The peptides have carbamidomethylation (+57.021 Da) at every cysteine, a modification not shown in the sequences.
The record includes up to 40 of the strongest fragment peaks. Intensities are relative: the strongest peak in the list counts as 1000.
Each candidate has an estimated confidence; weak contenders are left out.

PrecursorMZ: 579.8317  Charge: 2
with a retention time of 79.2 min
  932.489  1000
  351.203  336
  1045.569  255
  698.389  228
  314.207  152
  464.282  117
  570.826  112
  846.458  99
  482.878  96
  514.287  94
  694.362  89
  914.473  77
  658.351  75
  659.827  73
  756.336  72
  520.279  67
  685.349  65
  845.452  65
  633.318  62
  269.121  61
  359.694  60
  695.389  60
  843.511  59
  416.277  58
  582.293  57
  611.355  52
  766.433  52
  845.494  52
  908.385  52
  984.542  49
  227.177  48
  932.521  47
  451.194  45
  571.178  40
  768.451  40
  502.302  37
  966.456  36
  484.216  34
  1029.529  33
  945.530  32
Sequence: ILSFSFIGFK 99%
Mods: none; Formula: C59H87N11O13; Error: +0.3 ppm; Bond coverage: 7 of 9; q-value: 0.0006; Protein match: TonB-linked outer membrane protein, SusC/RagA family (SAMN05444388_103166, A0A1M5KPX7); Protein positions: 80-89; Specificity: one end was not made by the enzyme
Peak assignments: y8 = 932.489, y3 = 351.203, y9 = 1045.569, y6 = 698.389, b3 = 314.207, y4 = 464.282, parent-H2O 2+ = 570.826, y9-H2O 2+ = 514.287, y8-H2O = 914.473, y7 = 845.452, b6 = 695.389, y5 = 611.355, b2 = 227.177

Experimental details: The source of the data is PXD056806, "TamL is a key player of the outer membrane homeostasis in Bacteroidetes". The analysed material came from Flavobacterium johnsoniae. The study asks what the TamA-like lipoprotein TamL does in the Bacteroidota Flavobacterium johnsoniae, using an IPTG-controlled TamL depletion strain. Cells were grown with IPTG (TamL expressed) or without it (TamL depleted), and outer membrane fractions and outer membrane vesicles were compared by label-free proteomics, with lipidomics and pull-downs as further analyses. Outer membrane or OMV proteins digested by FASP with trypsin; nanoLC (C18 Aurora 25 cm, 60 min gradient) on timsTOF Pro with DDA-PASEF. Recorded for this sample: medium: CYE medium. Cleaved with trypsin. Instrument | timsTOF Pro.